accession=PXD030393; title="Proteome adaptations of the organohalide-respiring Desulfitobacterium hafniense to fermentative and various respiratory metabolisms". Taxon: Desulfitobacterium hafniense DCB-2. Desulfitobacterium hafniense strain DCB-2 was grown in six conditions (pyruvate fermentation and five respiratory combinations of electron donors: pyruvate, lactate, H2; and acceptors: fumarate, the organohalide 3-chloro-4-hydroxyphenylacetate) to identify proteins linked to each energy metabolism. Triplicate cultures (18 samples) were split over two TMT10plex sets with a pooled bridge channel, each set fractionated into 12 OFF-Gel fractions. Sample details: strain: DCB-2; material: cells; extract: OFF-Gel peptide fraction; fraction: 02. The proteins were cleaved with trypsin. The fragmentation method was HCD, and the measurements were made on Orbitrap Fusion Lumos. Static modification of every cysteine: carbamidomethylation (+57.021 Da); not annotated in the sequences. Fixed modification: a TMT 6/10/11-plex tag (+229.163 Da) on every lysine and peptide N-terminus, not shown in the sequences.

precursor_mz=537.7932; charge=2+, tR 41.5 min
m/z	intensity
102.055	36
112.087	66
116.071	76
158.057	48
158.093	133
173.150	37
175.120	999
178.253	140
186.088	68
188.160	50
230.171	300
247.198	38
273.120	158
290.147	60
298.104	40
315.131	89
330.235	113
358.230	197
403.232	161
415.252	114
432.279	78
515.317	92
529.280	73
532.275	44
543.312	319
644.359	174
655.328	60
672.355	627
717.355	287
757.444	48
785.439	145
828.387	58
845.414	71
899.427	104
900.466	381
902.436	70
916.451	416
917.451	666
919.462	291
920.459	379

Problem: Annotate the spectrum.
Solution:
175.120	y1 +R
290.147	y2 +D
403.232	y3 +I
532.275	y4 +E
717.355	y6 +GQ
358.230	b1 +Q
415.252	b2 +G
543.312	b3 +Q
672.355	b4 +E
785.439	b5 +I
900.466	b6 +D
158.093	y1-NH3
273.120	y2-NH3
655.328	b4-NH3
330.235	a1
515.317	a3
644.359	a4
757.444	a5
529.280	precursor-NH3++
186.088	int GQ
315.131	int GQE
102.055	immonium E
112.087	immonium R-NH3
230.171	cleaved tag

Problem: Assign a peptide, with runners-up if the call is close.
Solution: QGQEIDR
Confidence in the match: high

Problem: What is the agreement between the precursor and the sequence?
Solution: The calculated value is m/z 537.7907, and the resulting error is +4.7 ppm.